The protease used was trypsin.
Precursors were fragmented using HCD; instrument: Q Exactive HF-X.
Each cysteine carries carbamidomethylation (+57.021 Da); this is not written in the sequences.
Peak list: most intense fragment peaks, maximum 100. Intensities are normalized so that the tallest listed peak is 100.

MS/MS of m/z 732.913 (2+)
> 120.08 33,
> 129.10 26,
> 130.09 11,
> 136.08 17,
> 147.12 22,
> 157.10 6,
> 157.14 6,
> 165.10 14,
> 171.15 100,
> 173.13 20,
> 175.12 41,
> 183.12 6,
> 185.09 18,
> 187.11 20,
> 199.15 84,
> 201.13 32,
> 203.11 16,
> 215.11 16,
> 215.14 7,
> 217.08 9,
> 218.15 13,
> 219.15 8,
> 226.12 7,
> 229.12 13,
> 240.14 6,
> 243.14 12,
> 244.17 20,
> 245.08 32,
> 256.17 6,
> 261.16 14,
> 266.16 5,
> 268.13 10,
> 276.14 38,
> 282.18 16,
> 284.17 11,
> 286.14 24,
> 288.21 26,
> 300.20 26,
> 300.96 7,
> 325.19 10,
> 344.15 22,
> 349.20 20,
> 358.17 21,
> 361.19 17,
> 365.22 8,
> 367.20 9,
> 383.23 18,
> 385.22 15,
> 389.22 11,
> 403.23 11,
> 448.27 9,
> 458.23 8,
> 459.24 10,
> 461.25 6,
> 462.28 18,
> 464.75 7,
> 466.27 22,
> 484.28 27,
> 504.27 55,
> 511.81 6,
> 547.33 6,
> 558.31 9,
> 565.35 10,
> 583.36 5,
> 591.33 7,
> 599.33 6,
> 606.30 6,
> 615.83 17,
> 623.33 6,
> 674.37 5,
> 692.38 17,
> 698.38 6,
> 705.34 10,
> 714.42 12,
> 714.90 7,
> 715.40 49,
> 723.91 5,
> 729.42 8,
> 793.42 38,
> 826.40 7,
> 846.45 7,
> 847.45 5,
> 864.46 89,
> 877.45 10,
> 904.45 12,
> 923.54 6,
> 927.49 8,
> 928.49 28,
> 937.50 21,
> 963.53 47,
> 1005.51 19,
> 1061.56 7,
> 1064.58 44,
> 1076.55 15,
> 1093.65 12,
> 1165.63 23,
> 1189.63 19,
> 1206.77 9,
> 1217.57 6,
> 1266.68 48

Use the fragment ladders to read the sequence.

With m/z 732.913 and charge 2+, the precursor has a neutral mass of 1463.811 Da.

y series read C-terminus first; origin at water plus a proton (19.018):
y1 147.12: +128.10 = K
y2 218.15: +71.03 = A
y3 349.20: +131.05 = M
y4 462.28: +113.08 = L/I
y5 591.33: +129.05 = E
y6 692.38: +101.05 = T
y7 793.42: +101.04 = T
y8 864.46: +71.04 = A
y9 963.53: +99.07 = V
y10 1064.58: +101.05 = T
y11 1165.63: +101.05 = T
y12 1266.68: +101.05 = T
End of the y ladder to MH+: 198.14 = a gap consistent with V + V

Reading the b ions from the N-terminus, with a proton (1.007) as the start:
b2 199.15: +198.14 = a gap consistent with V + V
b3 300.20: +101.05 = T

Reading, N- to C-terminus: <198.14>TTTVATTELMAK (unresolved stretches are given as masses). Read L as L or I.

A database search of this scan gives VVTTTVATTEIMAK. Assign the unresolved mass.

VV accounts for the 198.14 gap (calc. 198.137).
Peptide mass: 1463.791 Da (calculated).

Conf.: 0.99
Peak assignments: a2 = 171.15 | y8 = 864.46 | b2 = 199.15 | y12 = 1266.68 | y9 = 963.53 | y10 = 1064.58 | y7 = 793.42 | y2-NH3 = 201.13 | b5-H2O = 484.28 | y1-H2O = 129.10 | b3 = 300.20 | y11 = 1165.63 | y1 = 147.12 | y3 = 349.20 | y4 = 462.28 | b4-H2O = 383.23 | int(TT-H2O) = 185.09 | y6 = 692.38 | b3-H2O = 282.18 | int(TT) = 203.11 | y2 = 218.15 | int(EI) = 243.14 | y1-NH3 = 130.09 | int(EI-CO) = 215.14 | y8-H2O = 846.45 | y5 = 591.33 | y13-H2O^2 = 674.37 | precursor-H2O^2 = 723.91 | b6-H2O = 583.36